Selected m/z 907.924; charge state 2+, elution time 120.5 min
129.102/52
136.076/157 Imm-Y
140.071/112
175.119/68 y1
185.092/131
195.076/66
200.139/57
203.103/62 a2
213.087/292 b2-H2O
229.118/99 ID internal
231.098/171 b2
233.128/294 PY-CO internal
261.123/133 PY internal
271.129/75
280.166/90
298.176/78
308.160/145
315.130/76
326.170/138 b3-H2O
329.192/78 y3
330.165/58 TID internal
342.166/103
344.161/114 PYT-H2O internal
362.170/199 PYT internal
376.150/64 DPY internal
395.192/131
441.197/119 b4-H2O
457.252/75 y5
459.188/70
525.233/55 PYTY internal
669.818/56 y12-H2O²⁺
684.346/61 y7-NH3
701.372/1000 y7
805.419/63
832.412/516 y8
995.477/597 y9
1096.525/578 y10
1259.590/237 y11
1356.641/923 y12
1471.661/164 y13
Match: ETIDPYTYMPFGAGPR
Probability: 99%
PTMs: none | Chemical formula: C83H119N19O25S | Calculated mass: 1813.8345 Da | Share of listed intensity explained: 83% | Bonds covered: 11 of 15 | Neutral mass: 1813.833 Da | Residues whose order the peaks leave open: E1-T2, P10-F11, G12-A13, G14-P15

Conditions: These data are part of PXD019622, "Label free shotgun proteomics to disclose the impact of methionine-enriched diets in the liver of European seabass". The biological source of the sample is Dicentrarchus labrax. Recorded for this sample: material: liver; time: 85 days of feeding. For digestion, trypsin was used. Recorded on Q Exactive.